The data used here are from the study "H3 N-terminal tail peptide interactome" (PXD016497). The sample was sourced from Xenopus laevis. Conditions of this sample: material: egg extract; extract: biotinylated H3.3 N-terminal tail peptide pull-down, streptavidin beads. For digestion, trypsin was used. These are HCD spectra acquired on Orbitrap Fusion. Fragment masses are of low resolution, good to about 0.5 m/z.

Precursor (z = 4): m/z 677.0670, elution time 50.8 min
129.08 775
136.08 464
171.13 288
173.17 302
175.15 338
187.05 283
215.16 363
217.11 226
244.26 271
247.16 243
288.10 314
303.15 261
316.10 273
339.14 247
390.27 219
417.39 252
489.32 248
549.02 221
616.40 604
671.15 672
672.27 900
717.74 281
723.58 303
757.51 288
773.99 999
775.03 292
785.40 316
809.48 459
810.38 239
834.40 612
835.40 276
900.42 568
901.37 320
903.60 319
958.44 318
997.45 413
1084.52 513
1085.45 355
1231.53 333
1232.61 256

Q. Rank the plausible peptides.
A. ELREGSLDSTATDVFSYSEEGEKR - secure

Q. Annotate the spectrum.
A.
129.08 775 none
136.08 464 Y immonium
171.13 288 none
173.17 302 none
175.15 338 y1
187.05 283 none
215.16 363 a2
217.11 226 y3^2
244.26 271 none
247.16 243 none
288.10 314 none
303.15 261 y2
316.10 273 none
339.14 247 none
390.27 219 none
417.39 252 none
489.32 248 y4
549.02 221 none
616.40 604 y10^2
671.15 672 none
672.27 900 b6
717.74 281 none
723.58 303 y12^2
757.51 288 a7
773.99 999 y13^2
775.03 292 none
785.40 316 b7
809.48 459 y14^2
810.38 239 none
834.40 612 y7
835.40 276 y7 13C
900.42 568 b8
901.37 320 b8 13C
903.60 319 y16^2
958.44 318 none
997.45 413 y8
1084.52 513 y9
1085.45 355 y9 13C
1231.53 333 y10
1232.61 256 y10 13C

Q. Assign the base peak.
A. The ion y13^2 accounts for m/z 773.99: the last 13 residues (TDVFSYSEEGEKR), charge 2+.